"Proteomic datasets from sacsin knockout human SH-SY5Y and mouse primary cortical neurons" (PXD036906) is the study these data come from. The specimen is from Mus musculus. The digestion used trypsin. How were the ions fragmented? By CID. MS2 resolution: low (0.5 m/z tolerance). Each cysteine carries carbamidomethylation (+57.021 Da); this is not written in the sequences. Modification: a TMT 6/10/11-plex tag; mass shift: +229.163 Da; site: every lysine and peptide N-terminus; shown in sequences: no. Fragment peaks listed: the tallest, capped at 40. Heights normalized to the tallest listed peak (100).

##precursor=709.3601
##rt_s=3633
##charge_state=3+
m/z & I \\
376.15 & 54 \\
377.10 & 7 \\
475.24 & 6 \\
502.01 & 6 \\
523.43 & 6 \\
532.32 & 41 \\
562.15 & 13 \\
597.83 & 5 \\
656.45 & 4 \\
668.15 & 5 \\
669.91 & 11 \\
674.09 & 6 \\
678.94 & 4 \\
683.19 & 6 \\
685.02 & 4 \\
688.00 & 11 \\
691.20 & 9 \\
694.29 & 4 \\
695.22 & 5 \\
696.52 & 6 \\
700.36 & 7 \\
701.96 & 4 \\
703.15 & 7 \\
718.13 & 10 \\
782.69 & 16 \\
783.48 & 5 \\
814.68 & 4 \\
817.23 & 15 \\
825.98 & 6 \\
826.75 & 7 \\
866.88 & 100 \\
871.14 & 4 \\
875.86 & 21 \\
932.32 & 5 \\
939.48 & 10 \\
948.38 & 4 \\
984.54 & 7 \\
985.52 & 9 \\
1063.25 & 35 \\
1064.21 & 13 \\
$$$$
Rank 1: GACSTPEMPQFESVK, 0.90
Monoisotopic mass: 2125.0590 Da | Precursor error: -0.2 ppm | Bonds covered: 6 of 14 | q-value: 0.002 | Protein's organism: Mus musculus | Order not fixed by the main ion series: G1-E7, P9-F11
Identified fragments: 866.88 (b14-H2O^2+); 376.15 (y1); 532.32 (y7^2+ or b8^2+); 1063.25 (b8); 875.86 (b14^2+ or y13-H2O^2+); 782.69 (b12^2+); 817.23 (b13-H2O^2+); 1064.21 (b8 13C); 562.15 (y3); 718.13 (b11^2+); 691.20 (y4); 377.10 (y1 13C); 475.24 (y2); 932.32 (b7); 597.83 (y8^2+); 948.38 (y6-H2O)